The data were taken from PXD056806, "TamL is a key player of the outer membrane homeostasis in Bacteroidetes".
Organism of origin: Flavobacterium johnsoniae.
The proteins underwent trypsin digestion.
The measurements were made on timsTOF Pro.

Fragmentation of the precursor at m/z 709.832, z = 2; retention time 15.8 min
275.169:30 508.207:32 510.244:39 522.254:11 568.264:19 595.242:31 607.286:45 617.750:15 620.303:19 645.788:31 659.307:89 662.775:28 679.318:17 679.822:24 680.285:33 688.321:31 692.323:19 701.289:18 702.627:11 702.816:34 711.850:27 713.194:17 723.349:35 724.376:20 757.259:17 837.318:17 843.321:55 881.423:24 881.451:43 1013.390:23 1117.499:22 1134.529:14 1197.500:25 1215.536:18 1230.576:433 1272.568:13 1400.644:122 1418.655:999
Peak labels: [(275.169, "y3"), (881.423, "y9"), (1230.576, "y12"), (659.307, "y13^2"), (595.242, "b6"), (1215.536, "b12"), (1272.568, "b13"), (607.286, "y12-NH3^2"), (1013.390, "b10-H2O"), (1197.500, "b12-H2O"), (1418.655, "precursor")]
Putative peptide: TSPDHGTGYDIAGK, probability 0.99
Formula: C60H91N17O23 | Calculated mass: 1417.6474 Da | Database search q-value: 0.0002 | Protein: 4-hydroxythreonine-4-phosphate dehydrogenase (SAMN05444388_111148, A0A1M5TIW6) | Measured neutral mass: 1417.649 Da | Stretches of unproven order: P3-H5, T7-I11